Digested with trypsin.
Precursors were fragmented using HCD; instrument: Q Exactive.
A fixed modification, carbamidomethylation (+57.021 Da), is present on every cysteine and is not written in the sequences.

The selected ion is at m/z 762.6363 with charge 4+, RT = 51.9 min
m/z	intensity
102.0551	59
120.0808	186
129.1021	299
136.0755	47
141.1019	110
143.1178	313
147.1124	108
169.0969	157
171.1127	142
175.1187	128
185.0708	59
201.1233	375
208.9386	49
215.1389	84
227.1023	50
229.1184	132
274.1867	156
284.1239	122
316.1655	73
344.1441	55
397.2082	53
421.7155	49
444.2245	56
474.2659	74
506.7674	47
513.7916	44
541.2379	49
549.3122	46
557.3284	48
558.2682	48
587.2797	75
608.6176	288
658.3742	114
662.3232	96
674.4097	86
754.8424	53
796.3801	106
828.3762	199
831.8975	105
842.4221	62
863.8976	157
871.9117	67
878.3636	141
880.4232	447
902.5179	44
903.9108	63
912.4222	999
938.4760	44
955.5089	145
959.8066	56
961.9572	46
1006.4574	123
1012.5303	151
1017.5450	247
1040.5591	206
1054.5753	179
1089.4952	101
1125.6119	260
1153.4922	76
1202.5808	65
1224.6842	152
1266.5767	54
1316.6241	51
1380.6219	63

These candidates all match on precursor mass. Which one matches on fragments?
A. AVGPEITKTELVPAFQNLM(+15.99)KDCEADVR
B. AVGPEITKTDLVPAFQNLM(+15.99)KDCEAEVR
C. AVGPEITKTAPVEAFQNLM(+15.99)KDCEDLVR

B - AVGPEITKTDLVPAFQNLM(+15.99)KDCEAEVR. Counting the matched b and y ions gives 4 for A, 20 for B and 4 for C.

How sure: almost certain
Labelled peaks:
102.0551	imm E
120.0808	imm F
141.1019	PA-CO internal
143.1178	a2
169.0969	PA internal
171.1127	b2
175.1187	y1
201.1233	DL-CO internal
215.1389	IT internal
227.1023	PE internal
229.1184	DL internal
274.1867	y2
284.1239	GPE internal
316.1655	PAF internal
397.2082	GPEI internal
444.2245	PAFQ internal
474.2659	y4
506.7674	b10++
558.2682	PAFQN internal
608.6176	y15+++
754.8424	y12++
796.3801	y13-CH4SO++
828.3762	y13++
831.8975	y14-CH4SO++
863.8976	y14++
878.3636	y7
880.4232	y15-CH4SO++
903.9108	y15-NH3++
912.4222	y15++
959.8066	y25+++
961.9572	y16++
1006.4574	y8
1012.5303	b10
1089.4952	y9-CH4SO
1125.6119	b11
1153.4922	y9
1202.5808	y10-CH4SO
1224.6842	b12
1266.5767	y10
1316.6241	y11-CH4SO
1380.6219	y11